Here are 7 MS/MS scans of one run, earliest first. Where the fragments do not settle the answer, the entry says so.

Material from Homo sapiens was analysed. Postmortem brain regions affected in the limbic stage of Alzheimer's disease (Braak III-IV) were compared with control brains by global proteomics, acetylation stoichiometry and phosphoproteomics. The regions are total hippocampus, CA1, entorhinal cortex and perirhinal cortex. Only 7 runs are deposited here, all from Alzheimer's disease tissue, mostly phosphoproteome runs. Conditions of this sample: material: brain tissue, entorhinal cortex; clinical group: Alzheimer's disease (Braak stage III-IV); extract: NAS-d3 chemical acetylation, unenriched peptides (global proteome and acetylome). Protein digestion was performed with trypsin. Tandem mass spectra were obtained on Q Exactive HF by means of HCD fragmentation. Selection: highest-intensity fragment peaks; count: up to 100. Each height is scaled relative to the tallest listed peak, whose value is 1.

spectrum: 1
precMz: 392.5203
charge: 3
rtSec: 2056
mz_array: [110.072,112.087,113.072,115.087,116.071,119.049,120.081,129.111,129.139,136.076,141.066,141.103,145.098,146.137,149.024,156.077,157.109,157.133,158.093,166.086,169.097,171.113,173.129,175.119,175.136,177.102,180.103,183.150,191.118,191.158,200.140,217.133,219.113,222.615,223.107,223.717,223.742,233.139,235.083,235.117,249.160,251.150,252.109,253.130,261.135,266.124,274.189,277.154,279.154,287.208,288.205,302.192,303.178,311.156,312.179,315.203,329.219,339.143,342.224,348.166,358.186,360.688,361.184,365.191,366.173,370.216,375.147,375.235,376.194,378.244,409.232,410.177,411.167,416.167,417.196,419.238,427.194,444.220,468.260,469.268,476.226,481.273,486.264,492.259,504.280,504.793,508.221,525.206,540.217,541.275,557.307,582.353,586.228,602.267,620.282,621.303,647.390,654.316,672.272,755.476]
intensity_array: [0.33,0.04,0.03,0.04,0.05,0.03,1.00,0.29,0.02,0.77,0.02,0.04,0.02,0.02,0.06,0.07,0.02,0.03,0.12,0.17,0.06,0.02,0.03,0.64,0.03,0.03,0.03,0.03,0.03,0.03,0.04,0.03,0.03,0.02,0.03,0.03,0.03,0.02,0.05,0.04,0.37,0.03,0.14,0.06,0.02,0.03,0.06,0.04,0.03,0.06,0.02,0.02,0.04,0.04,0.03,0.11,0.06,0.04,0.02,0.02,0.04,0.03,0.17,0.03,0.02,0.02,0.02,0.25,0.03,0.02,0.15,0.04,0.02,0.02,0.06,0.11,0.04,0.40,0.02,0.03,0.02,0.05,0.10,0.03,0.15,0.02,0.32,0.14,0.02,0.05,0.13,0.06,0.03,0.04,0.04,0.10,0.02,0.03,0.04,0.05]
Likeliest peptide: NHSADFETVR
Assignment confidence: 99%
Formula: C49H74N16O18
Precursor mass error: +2.0 ppm
Share of listed intensity explained: 36%
Source protein: Actin-related protein 2 (ACTR2, P61160)
Residues: 205-214
Protein's organism: Homo sapiens
Labelled peaks: 110.07 imm H, 112.09 imm R-NH3, 120.08 imm F, 157.11 y1-H2O, 158.09 y1-NH3, 175.12 y1, 235.08 b2-NH3, 252.11 b2, 274.19 y2, 339.14 b3, 375.24 y3, 410.18 b4, 486.26 y4-H2O, 504.28 y4, 525.21 b5, 672.27 b6

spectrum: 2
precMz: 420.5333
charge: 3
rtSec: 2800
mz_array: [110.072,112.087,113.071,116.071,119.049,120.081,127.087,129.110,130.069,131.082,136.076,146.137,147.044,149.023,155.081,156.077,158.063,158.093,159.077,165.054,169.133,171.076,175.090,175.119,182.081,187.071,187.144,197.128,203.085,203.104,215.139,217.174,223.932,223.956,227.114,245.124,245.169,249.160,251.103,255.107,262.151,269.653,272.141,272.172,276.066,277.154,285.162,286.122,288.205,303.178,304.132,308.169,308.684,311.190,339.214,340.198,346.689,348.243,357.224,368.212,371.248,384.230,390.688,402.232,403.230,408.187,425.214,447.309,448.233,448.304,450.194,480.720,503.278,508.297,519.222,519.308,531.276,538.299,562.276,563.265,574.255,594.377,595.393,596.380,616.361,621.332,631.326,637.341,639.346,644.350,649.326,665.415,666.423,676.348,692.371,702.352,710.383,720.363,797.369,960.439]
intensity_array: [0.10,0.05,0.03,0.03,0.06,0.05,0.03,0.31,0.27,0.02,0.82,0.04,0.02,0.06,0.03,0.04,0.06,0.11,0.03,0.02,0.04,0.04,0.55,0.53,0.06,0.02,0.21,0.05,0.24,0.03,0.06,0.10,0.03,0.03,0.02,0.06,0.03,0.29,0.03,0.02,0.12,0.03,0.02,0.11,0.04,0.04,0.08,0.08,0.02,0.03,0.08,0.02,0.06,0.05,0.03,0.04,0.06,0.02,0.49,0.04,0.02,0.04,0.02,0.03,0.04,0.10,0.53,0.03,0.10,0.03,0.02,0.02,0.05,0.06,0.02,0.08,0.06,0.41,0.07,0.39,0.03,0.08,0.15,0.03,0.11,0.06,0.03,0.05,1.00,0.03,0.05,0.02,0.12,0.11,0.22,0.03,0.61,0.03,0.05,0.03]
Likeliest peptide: IGEYC[Carbamidomethyl]EHVPR
Assignment confidence: 70%
Labelled peaks: 110.07 imm H, 112.09 imm R-NH3, 136.08 imm Y, 158.09 y1-NH3, 175.12 y1, 272.17 y2, 480.72 y7++, 508.30 y4, 637.34 y5, 797.37 y6, 960.44 y7

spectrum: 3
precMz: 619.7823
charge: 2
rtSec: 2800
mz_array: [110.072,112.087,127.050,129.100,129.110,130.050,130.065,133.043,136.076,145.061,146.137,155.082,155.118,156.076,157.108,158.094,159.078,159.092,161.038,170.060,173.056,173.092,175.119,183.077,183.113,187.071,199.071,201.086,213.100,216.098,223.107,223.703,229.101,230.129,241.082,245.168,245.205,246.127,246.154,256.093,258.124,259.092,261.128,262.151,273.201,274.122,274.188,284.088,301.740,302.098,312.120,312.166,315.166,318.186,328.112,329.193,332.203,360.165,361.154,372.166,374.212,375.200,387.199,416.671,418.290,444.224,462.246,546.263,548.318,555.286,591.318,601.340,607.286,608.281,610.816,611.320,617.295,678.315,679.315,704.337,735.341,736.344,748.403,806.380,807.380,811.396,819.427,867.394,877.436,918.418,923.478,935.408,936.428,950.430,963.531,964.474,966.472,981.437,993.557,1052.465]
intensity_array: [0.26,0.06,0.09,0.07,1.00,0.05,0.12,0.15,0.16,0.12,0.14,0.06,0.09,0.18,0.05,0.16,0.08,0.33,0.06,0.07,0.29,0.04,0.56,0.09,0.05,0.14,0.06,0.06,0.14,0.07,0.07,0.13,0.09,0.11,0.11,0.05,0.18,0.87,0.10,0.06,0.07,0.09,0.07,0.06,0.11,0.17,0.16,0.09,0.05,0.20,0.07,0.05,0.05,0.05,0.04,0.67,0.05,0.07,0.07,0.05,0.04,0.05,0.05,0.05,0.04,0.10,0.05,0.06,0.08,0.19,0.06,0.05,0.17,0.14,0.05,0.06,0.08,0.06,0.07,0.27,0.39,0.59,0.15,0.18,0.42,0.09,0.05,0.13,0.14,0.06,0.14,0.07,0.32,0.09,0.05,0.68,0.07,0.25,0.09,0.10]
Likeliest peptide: WANYSAEQNR
Assignment confidence: 95%
Formula: C53H75N17O18
Precursor mass error: +2.0 ppm
Share of listed intensity explained: 17%
Source protein: Gap junction alpha-1 protein (GJA1, P17302)
Residues: 310-319
Protein's organism: Homo sapiens
Labelled peaks: 112.09 imm R-NH3, 136.08 imm Y, 157.11 y1-H2O, 158.09 y1-NH3, 159.09 imm W, 175.12 y1, 230.13 a2, 258.12 b2, 372.17 b3, 546.26 y4, 617.30 y5, 704.34 y6, 867.39 y7, 981.44 y8, 1052.47 y9

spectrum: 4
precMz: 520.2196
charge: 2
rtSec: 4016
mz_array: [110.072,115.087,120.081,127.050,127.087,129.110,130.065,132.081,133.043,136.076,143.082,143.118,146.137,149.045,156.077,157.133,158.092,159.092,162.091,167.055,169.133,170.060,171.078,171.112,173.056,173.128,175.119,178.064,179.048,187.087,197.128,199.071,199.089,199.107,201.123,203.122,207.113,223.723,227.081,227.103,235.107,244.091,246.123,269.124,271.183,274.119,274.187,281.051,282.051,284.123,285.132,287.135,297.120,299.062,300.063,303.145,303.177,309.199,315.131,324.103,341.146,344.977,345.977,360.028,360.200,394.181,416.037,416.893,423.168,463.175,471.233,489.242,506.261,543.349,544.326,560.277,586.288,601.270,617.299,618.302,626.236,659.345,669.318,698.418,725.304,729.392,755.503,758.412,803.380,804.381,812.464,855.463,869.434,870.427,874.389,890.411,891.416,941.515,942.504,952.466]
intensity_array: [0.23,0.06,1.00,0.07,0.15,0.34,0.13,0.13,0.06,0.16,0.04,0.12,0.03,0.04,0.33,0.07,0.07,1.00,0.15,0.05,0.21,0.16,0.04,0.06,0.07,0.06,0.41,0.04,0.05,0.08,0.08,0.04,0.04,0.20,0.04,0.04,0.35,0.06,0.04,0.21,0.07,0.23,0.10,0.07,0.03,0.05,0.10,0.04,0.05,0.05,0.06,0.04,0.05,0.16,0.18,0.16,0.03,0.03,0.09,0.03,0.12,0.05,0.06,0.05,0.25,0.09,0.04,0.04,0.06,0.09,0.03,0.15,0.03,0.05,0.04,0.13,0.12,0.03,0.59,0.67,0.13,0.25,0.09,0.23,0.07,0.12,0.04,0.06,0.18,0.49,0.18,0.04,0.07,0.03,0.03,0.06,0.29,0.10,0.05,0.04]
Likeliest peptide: GDAAVYC[Carbamidomethyl]FH
Assignment confidence: 95%
Formula: C46H62N12O14S
Precursor mass error: +1.7 ppm
Share of listed intensity explained: 21%
Source protein: Kelch repeat and BTB domain-containing protein 11 (KBTBD11, O94819)
Residues: 323-331
Protein's organism: Homo sapiens
Labelled peaks: 110.07 imm H, 120.08 imm F, 133.04 imm C(cam), 136.08 imm Y, 156.08 y1, 173.06 b2, 244.09 b3, 285.13 y2-H2O, 287.14 a4, 297.12 b4-H2O, 303.15 y2, 315.13 b4, 463.18 y3, 626.24 y4, 725.30 y5

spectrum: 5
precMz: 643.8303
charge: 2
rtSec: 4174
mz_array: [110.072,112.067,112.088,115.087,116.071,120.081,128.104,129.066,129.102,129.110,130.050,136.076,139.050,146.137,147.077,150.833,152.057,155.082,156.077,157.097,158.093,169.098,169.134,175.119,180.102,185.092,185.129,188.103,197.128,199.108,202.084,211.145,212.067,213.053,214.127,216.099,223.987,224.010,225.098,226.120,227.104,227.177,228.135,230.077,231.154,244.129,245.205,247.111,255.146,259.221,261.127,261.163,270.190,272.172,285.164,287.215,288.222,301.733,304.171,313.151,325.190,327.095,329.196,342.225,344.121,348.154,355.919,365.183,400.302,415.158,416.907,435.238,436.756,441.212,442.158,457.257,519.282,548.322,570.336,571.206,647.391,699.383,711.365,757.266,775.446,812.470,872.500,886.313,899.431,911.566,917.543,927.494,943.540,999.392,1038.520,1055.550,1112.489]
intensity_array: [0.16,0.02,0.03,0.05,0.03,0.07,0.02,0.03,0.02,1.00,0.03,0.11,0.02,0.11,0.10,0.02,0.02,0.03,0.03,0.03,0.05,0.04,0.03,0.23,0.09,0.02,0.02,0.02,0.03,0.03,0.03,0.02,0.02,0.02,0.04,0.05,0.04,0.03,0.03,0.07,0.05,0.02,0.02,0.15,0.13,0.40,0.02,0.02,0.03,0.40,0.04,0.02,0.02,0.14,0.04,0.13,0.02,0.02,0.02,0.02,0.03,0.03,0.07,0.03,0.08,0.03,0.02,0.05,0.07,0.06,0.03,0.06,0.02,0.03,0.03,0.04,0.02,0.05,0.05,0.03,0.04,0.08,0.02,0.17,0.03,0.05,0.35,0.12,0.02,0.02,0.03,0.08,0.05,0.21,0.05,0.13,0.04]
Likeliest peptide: NDNAPQVLYPR
Assignment confidence: 99%
Formula: C56H87N17O18
Precursor mass error: +3.5 ppm
Share of listed intensity explained: 23%
Source protein: Protocadherin gamma-C3 (PCDHGC3, Q9UN70)
Residues: 561-571
Protein's organism: Homo sapiens
Labelled peaks: 112.09 imm R-NH3, 136.08 imm Y, 158.09 y1-NH3, 175.12 y1, 202.08 a2, 212.07 b2-H2O, 213.05 b2-NH3, 230.08 b2, 255.15 y2-NH3, 272.17 y2, 325.19 internal PQV, 327.10 b3-NH3, 344.12 b3, 415.16 b4, 435.24 y3, 436.76 y7++, 548.32 y4, 647.39 y5, 775.45 y6, 872.50 y7, 943.54 y8

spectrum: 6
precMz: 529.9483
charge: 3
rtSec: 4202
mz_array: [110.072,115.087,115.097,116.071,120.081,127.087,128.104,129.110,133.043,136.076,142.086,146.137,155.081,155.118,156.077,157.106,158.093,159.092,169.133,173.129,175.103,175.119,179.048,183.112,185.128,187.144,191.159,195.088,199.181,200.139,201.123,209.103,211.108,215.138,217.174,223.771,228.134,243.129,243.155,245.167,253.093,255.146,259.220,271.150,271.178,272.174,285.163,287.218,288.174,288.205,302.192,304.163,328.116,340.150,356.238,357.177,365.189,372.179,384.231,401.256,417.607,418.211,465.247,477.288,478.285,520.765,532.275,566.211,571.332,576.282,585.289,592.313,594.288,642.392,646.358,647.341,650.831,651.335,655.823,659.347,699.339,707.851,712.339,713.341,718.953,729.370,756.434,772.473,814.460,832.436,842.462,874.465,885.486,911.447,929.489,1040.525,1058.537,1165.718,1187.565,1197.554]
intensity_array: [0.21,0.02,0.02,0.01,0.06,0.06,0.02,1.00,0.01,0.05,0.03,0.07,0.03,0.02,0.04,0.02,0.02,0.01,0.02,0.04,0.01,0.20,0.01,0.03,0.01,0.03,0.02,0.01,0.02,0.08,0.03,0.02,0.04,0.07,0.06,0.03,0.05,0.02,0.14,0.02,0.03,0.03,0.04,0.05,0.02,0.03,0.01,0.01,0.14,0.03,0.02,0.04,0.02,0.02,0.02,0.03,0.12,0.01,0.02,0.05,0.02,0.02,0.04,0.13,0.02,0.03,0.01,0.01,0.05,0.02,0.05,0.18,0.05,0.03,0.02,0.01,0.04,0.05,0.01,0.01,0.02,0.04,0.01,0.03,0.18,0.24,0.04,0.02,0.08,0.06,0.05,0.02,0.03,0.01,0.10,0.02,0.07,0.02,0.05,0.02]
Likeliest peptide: no reliable match

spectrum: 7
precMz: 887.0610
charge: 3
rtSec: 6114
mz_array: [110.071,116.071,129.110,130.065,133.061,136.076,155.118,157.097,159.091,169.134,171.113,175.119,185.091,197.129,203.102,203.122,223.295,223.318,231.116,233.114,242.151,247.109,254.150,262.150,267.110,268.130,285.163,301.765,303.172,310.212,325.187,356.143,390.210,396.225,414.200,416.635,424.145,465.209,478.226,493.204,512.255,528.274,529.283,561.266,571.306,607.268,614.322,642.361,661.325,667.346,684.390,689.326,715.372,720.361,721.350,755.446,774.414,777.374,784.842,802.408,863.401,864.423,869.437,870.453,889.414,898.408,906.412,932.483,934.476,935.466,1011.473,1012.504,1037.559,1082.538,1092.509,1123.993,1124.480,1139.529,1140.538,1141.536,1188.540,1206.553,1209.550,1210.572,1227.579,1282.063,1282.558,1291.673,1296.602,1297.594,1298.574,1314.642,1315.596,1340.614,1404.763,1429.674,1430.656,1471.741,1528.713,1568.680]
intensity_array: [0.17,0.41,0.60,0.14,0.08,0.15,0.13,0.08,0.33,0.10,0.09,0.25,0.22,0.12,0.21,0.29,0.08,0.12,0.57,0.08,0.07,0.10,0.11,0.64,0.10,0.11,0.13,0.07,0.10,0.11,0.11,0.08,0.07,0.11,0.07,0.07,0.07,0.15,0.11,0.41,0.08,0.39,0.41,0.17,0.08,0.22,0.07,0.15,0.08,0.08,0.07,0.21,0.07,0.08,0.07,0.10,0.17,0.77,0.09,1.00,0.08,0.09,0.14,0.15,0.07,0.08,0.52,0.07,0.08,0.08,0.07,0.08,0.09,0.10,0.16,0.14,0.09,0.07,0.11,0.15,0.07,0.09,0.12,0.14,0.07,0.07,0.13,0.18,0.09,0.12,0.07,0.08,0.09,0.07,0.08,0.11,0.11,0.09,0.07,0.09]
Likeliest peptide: PSTQPRPDSWGEDNWEGLETDSR
Assignment confidence: 99%
Formula: C112H163N33O43
Precursor mass error: +1.1 ppm
Share of listed intensity explained: 25%
Source protein: N-terminal kinase-like protein (SCYL1, Q96KG9)
Residues: 746-768
Protein's organism: Homo sapiens
Labelled peaks: 157.10 a2, 159.09 imm W, 175.12 y1, 185.09 b2, 262.15 y2, 268.13 b3-H2O, 414.20 b4, 478.23 y4, 607.27 y5, 667.35 b6, 720.36 y6, 777.37 y7, 906.41 y8, 1092.51 y9, 1188.54 y10-H2O, 1206.55 y10, 1209.55 b11